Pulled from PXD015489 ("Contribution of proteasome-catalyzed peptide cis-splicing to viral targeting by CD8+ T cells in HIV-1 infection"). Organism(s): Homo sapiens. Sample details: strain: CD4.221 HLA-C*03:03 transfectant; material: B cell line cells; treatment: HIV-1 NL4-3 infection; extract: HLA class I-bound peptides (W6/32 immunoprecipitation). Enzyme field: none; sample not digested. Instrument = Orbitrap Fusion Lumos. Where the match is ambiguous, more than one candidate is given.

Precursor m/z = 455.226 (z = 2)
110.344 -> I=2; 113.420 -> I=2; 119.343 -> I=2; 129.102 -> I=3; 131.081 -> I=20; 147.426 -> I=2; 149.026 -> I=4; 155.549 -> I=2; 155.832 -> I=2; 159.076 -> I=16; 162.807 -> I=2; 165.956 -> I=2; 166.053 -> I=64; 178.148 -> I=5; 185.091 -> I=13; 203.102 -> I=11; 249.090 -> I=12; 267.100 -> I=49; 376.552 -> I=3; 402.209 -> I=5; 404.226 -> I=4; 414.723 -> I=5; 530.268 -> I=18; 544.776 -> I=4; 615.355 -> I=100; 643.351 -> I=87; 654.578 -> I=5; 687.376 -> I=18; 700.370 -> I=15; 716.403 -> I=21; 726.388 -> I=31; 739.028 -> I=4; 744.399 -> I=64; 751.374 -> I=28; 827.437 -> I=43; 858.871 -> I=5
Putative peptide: SASRAGITM(ox)
P(correct): 99%
Calculated mass: 908.4386 Da | Share of listed intensity explained: 81% | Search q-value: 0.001 | Protein: Cyclin-H (CCNH, P51946) | Residues: 220-228 | Protein's organism: Homo sapiens | Observed mass: 908.437 Da | Stretches of unproven order: S1-A2, S3-R4, A5-G6
Peak identities: a7 at 615.355; b7 at 643.351; y1 at 166.053; b8 at 744.399; y2 at 267.100; b8-H2O at 726.388; y7 at 751.374; a8 at 716.403; a2 at 131.081; y7-CH4SO at 687.376; b6 at 530.268; b2 at 159.076; y2-H2O at 249.090; y2-CH4SO at 203.102; b4 at 402.209